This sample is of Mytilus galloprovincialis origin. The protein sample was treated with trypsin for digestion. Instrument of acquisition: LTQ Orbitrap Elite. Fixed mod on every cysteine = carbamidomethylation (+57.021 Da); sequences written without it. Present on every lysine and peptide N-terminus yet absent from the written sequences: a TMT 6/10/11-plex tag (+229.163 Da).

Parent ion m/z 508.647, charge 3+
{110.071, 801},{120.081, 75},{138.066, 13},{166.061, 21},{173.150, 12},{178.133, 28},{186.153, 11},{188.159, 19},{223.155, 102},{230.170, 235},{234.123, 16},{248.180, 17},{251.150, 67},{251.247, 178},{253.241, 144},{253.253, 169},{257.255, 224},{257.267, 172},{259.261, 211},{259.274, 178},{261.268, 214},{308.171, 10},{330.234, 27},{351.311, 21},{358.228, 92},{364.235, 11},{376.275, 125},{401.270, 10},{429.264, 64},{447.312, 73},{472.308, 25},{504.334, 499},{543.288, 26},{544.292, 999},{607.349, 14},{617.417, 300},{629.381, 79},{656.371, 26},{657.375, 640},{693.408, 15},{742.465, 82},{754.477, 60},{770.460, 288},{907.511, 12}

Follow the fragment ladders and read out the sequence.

The precursor is at m/z 508.647, its charge is 3+, and its neutral mass is 1522.919 Da.

Series: y; read from: C-terminus; start: water plus a proton (19.018):
y1 376.275: +357.257 = K(+229.16)
y2 447.312: +71.037 = A
y3 504.334: +57.022 = G
y4 617.417: +113.083 = L/I
y5 754.477: +137.060 = H
Whole peptide (MH+) minus the last y ion: 769.45 = a stretch that the mass alone does not identify

The b ladder begins at 1.007 (a proton) and is read from the N-terminus:
b1 358.228: +357.221 = Q with the terminal +229.16
b2 429.264: +71.036 = A
b3 544.292: +115.028 = D
b4 657.375: +113.083 = L/I
b5 770.460: +113.085 = L/I
b6 907.511: +137.051 = H

The match is the peptide QADLIHLGAK. Its calculated mass is 1522.924 Da. The mass differences alone cannot distinguish L from I.

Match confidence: near certain, 99%
Assignments: 110.071 -> Imm-H, 223.155 -> int. IH-CO, 230.170 -> intact tag, 251.150 -> int. IH, 308.171 -> int. HLG, 330.234 -> a1, 358.228 -> b1, 364.235 -> int. LIH, 376.275 -> y1, 401.270 -> a2, 429.264 -> b2, 447.312 -> y2, 504.334 -> y3, 544.292 -> b3, 617.417 -> y4, 629.381 -> a4, 657.375 -> b4, 742.465 -> a5, 754.477 -> y5, 770.460 -> b5, 907.511 -> b6